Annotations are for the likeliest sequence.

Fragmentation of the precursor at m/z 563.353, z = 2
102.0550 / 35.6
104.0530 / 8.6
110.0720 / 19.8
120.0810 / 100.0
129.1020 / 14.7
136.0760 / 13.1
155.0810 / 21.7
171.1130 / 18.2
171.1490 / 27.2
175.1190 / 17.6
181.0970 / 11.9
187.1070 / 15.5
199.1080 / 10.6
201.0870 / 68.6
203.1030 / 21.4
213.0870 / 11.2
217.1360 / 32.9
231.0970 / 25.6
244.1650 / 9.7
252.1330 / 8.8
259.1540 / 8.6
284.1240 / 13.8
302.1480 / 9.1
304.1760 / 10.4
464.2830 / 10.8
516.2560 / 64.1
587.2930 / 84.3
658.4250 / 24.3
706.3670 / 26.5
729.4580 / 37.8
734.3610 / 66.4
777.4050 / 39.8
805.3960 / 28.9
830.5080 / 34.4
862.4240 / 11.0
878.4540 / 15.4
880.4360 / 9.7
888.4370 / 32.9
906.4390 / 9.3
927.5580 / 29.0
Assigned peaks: y1 +R at 175.1190 | y6 at 658.4250 | y7 +A at 729.4580 | y8 +T at 830.5080 | y9 +P at 927.5580 | y9 2+ at 464.2830 | a2 at 171.1490
Shortlist: {"VVPTASALVIR": 0.99}
Monoisotopic mass: 1124.6917 Da
Matched intensity: 17%
Backbone bonds with an ion: 5 of 10
Precursor neutral mass: 1124.691 Da
Termini: one end was not made by the enzyme

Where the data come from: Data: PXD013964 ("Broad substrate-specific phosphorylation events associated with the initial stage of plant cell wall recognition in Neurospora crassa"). The material is from Neurospora crassa. Conditions of this sample: strain: FGSC 2489; genotype: wild type; medium: Vogel's salts, pre-grown on 2% sucrose; treatment: glucomannodextrins; dose: 2 mM; time: 2 minute. enzyme=trypsin. The data come from Q Exactive.